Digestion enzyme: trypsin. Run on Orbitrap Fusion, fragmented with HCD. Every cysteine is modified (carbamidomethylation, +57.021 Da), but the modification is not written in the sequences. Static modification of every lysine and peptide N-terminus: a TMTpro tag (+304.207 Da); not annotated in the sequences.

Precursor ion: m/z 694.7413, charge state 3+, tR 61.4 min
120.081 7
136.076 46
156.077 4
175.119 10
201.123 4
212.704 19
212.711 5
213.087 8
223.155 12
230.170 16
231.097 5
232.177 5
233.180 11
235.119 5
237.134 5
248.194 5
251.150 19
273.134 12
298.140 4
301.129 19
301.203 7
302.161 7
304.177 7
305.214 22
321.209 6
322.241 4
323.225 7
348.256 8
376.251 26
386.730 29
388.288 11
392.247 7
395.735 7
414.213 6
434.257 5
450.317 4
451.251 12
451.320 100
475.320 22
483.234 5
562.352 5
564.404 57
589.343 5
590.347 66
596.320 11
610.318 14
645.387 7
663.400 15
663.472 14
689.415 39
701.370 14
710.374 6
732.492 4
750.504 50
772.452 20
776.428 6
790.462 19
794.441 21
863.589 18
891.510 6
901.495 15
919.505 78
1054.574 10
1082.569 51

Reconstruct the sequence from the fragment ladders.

Precursor m/z = 694.7413, charge = 3+, neutral mass = 2081.202 Da.

y series (read from the C-terminus; start 19.018, water plus a proton):
y1 451.320: +432.302 = K(+304.21)
y2 564.404: +113.084 = L/I
y3 663.472: +99.068 = V
y4 750.504: +87.032 = S
y5 863.589: +113.085 = L/I
Gap from the last y ion to MH+: 1218.62 = a stretch of undetermined residues

b ions read from the N-terminal end; the starting point is a proton (1.007):
b1 376.251: +375.244 = A with the terminal +304.21
b2 475.320: +99.069 = V
b3 590.347: +115.027 = D
b4 689.415: +99.068 = V
b5 790.462: +101.047 = T
b6 919.505: +129.043 = E
b7 1082.569: +163.064 = Y

Across the two ladders, b 1082.569 to the complement of y 863.589: 137.06 = H

Spectrum assigned to AVDVTEYHLSVIK (calc. 2081.202 Da). Note that the steps do not separate L from I.

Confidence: confident
Peak annotations:
451.320	y1
919.505	b6
590.347	b3
564.404	y2
1082.569	b7
750.504	y4
136.076	imm. Y
689.415	b4
376.251	b1
475.320	b2
305.214	whole tag
772.452	b5-18
790.462	b5
251.150	internal-HL
301.129	internal-YH
863.589	y5
901.495	b6-18
701.370	b10-18^2+
610.318	b8^2+
663.472	y3
273.134	internal-YH-28
223.155	internal-HL-28
1054.574	a7
213.087	internal-TE-18
348.256	a1
891.510	a6
414.213	internal-YHL
710.374	b10^2+
231.097	internal-TE
562.352	a3
732.492	y4-18
201.123	internal-VT